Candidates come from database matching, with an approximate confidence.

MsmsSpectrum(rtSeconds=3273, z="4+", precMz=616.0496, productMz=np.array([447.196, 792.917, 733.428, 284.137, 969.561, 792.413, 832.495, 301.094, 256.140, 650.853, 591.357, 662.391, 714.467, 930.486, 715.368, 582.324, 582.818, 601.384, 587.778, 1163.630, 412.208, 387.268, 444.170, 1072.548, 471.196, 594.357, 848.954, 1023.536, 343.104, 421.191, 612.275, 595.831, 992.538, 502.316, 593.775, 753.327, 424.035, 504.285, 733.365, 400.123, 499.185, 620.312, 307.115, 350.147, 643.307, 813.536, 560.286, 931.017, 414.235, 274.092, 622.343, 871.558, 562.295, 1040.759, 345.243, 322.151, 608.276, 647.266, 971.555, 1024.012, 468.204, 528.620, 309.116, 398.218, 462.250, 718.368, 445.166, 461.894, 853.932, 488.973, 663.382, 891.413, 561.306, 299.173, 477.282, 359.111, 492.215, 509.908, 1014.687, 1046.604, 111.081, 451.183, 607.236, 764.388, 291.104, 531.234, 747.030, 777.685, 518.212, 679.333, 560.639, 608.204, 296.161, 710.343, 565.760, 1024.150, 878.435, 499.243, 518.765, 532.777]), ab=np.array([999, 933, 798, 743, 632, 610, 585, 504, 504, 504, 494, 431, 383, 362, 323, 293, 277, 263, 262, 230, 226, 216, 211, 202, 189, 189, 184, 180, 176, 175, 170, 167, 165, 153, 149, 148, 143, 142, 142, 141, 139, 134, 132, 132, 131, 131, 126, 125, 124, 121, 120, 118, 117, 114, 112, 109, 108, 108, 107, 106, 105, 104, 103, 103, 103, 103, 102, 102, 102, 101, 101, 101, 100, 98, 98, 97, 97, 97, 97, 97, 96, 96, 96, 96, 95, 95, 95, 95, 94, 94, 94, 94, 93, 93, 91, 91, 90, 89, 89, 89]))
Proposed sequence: ASC(+57.02)PWYLPWHH(+57.02)HVAAGFVLR
Est. probability: 0.70
Next best: ASC(+57.02)PWYLPWHHH(+57.02)VAAGFVLR, probability 0.15
The doubt is over which residue is modified.
Protein: Gastric inhibitory polypeptide receptor (GIPR, P48546); Precursor neutral mass: 2460.169 Da
What each peak is (top candidate): 301.094 -> b3-H2O | 387.268 -> y3 | 421.191 -> int(PWH) | 447.196 -> int(PWY) | 528.620 -> y13(3+) | 560.286 -> int(PWYL) | 582.324 -> y10(2+) | 591.357 -> y5 | 650.853 -> y11(2+) | 662.391 -> y6 | 733.428 -> y7 | 792.413 -> y13(2+) | 792.917 -> y13(2+) M+1 | 832.495 -> y8 | 848.954 -> y14(2+) | 891.413 -> b14-H2O(2+) | 930.486 -> y15(2+) | 969.561 -> y9 | 1023.536 -> y16(2+) | 1163.630 -> y10

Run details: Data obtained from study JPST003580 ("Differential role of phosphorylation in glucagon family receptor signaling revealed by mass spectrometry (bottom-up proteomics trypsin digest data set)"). Material from Homo sapiens was analysed. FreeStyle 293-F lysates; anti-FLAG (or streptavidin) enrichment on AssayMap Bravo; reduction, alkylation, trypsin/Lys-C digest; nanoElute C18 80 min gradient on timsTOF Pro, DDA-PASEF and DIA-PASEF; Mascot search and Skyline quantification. Conditions of this sample: strain: FreeStyle 293-F; material: cells; treatment: GIP (1-42); dose: 1 µM; time: 10 min. Proteins were digested with trypsin.